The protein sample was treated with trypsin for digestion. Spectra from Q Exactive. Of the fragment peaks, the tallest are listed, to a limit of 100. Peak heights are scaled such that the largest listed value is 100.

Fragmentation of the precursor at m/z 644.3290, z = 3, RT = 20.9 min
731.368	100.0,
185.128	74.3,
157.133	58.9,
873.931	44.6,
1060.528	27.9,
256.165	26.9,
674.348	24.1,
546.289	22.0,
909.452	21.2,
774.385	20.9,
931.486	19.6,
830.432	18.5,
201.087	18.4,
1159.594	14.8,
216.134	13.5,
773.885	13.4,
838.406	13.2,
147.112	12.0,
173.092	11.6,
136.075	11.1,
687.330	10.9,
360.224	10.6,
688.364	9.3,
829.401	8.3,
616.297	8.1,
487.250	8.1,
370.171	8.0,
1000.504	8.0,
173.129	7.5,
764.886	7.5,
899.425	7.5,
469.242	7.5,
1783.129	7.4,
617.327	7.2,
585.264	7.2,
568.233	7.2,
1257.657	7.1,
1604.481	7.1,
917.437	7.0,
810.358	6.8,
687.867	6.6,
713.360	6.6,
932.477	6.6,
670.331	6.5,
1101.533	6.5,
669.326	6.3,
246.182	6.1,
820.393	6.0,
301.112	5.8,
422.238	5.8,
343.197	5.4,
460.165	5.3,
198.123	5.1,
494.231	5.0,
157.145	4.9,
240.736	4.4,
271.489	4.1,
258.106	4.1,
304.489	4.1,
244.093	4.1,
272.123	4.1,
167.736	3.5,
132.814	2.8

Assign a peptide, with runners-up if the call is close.
LAAEGDSKVETVGGAGENVK (very high)

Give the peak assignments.
147.112 is y1 | 157.133 is a2 | 173.092 is internal-AE-CO | 185.128 is b2 | 198.123 is internal-SK-H2O | 201.087 is internal-AE | 216.134 is internal-SK | 244.093 is internal-EN | 246.182 is y2 | 256.165 is b3 | 272.123 is internal-AAE | 343.197 is y3-NH3 | 360.224 is y3 | 546.289 is y5 | 617.327 is y6 | 674.348 is y7 | 687.867 is y14 2+ | 688.364 is y14 2+ isotope | 713.360 is y8-H2O | 731.368 is y8 | 764.886 is y16-H2O 2+ | 773.885 is y16 2+ | 774.385 is y16 2+ isotope | 829.401 is y17-H2O 2+ | 830.432 is y9 | 838.406 is y17 2+ | 873.931 is y18 2+ | 909.452 is y19 2+ | 931.486 is y10 | 1000.504 is b10 | 1060.528 is y11 | 1101.533 is b11 | 1159.594 is y12

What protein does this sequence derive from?
Uncharacterized protein LOC103505149 isoform X1 (LOC103505149, A0A3Q0IJK0), residues 36 to 55.

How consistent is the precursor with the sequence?
Since the calculated m/z is 644.3287, the error works out to +0.4 ppm.

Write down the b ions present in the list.
b2, b3, b10 and b11.